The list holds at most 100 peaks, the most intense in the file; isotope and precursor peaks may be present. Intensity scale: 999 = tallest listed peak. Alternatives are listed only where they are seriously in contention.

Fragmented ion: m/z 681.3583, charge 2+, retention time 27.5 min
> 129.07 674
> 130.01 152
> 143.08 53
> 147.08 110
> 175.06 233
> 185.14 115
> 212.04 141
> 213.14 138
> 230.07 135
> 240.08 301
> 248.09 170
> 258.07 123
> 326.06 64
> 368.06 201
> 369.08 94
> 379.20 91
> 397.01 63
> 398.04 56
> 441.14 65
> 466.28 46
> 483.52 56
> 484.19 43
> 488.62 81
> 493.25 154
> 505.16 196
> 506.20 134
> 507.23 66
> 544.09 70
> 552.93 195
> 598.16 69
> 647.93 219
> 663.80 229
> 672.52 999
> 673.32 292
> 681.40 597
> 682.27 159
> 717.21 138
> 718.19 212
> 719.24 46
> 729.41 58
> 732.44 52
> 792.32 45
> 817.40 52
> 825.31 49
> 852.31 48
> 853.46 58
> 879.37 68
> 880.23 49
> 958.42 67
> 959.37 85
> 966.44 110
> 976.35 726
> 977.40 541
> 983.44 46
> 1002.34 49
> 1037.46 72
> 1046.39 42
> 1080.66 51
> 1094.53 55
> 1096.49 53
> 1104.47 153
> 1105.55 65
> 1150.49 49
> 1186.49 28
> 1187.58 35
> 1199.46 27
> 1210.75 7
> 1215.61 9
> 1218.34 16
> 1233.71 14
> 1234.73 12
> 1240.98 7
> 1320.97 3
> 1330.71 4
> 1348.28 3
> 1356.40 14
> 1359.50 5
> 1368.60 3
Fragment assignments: y1-18 (129.07); y1 (147.08); a2 or y2-18 (230.07); b2-18 (240.08); y2 (248.09); b2 (258.07); b3-18 (368.06); y3 (379.20); b4-17 (466.28); y9(2+) (488.62); y4 (493.25); y10(2+) (552.93); precursor-18(2+) (672.52); y7 (792.32); b8-17 (852.31); y8 (879.37); y8+i (880.23); y9-18 (958.42); y9-17 (959.37); b9-17 (966.44); y9 (976.35); y9+i (977.40); b9 (983.44); b10-18 (1096.49); y10 (1104.47); y10+i (1105.55); a11 (1187.58)
Match: QEKPSSVLNMTK
Estimated confidence: confident, 99%
Elemental formula: C57H100N16O20S
Precursor mass error: -0.0 ppm
Bonds covered: 8 of 11
Termini: one end was not made by the enzyme
Order not shown by the fragments: Q1-E2, S6-L8

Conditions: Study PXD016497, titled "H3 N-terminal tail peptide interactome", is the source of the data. Species of origin: Xenopus laevis. Sample details: material: egg extract; extract: biotinylated H3.3 N-terminal tail peptide pull-down, streptavidin beads. The proteins underwent trypsin digestion. The peptide ions were fragmented by HCD; the mass spectrometer was Orbitrap Fusion. MS2 resolution: low (0.5 m/z tolerance).